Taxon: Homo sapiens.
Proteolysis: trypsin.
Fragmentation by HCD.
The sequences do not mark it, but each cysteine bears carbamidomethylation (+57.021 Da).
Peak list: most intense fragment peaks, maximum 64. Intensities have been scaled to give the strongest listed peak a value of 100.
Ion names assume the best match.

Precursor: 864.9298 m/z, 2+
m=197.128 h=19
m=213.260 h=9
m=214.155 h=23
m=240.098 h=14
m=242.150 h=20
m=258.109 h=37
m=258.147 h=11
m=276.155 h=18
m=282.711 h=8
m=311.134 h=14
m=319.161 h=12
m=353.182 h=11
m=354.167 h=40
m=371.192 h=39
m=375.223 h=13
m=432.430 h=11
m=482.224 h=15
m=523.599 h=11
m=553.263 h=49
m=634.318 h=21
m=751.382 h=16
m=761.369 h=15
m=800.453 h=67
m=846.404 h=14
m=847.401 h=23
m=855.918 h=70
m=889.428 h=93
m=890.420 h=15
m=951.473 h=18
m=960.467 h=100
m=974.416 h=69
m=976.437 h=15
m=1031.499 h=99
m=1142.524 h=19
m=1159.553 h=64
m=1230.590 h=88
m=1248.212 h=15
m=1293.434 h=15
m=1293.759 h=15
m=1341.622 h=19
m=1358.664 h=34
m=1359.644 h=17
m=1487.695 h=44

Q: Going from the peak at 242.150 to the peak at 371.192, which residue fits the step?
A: The interval measures 129.042 and matches glutamine (Q) with deamidation, residue mass 129.043.

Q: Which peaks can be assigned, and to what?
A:
| m/z | ion |
|---|---|
| 214.16 | a2 |
| 242.15 | b2 |
| 258.11 | int. Q[Deamidated]Q |
| 258.15 | y2-18 |
| 276.16 | y2 |
| 353.18 | b3-18 |
| 354.17 | b3-17 |
| 371.19 | b3 |
| 375.22 | y3 |
| 482.22 | b4-17 |
| 553.26 | b5-17 |
| 751.38 | b7-18 |
| 761.37 | y6 |
| 855.92 | precursor-18^2 |
| 889.43 | y8 |
| 960.47 | y9 |
| 1031.50 | y10 |
| 1142.52 | y11-17 |
| 1159.55 | y11 |
| 1230.59 | y12 |
| 1341.62 | y13-17 |
| 1358.66 | y13 |
| 1487.70 | y14 |

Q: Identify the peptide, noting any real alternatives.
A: QLQ[Deamidated]QAQAAGAEQEVEK
Est. probability: 99%

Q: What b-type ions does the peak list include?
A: b2 and b3.

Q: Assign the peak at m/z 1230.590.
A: m/z 1230.590: y12, the last 12 residues (AQAAGAEQEVEK), charge 1+.